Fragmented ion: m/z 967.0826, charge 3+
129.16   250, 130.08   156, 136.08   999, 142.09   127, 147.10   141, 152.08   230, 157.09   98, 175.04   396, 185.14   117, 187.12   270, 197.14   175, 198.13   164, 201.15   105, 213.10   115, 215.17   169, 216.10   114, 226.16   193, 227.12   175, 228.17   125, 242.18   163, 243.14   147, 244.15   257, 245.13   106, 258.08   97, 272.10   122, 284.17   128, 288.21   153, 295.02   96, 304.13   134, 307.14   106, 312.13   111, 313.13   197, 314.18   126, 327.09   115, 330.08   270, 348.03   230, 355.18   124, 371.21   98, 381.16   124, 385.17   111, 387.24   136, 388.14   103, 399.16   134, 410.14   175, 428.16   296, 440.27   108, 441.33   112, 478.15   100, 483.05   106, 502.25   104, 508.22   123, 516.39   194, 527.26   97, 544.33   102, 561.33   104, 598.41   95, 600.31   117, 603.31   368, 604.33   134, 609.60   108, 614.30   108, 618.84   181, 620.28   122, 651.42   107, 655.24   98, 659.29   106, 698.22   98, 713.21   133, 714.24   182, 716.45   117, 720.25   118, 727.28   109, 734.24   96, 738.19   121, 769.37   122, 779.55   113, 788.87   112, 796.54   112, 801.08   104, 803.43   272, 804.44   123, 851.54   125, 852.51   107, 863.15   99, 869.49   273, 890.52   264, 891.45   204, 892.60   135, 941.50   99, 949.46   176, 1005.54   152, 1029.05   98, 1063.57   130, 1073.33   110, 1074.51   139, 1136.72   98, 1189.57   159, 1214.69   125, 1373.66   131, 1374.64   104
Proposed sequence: LTSNQSQGSALDKS(ph)DDS(ph)DSSLSEVLR - likely; else LTSNQS(ph)QGS(ph)ALDKSDDSDSSLSEVLR - unlikely; else LTSNQSQGS(ph)ALDKSDDS(ph)DSSLSEVLR - unlikely
Too few site-determining ions to place the modification firmly.
Protein's organism: Mus musculus
Peak identities for the leading candidate: y1-H2O+ at 157.09, y1+ at 175.04, a2+ at 187.12, b2-H2O+ at 197.14, b2+ at 215.17, b3-H2O+ at 284.17, y2+ at 288.21, y3+ at 387.24, b4-NH3+ at 399.16, y4+ at 516.39, b5-NH3+ at 527.26, y5+ at 603.31, y5+ isotope at 604.33, b6-NH3+ at 614.30, y6+ at 716.45, y7+ at 803.43, y7+ isotope at 804.44, y8+ at 890.52, y9+ at 1005.54, y10-H3PO4+ at 1074.51, y11-H3PO4+ at 1189.57

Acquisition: The biological source of the sample is Mus musculus. Which instrument? Orbitrap Fusion Lumos. Expect fragment mass errors of up to 0.5 m/z.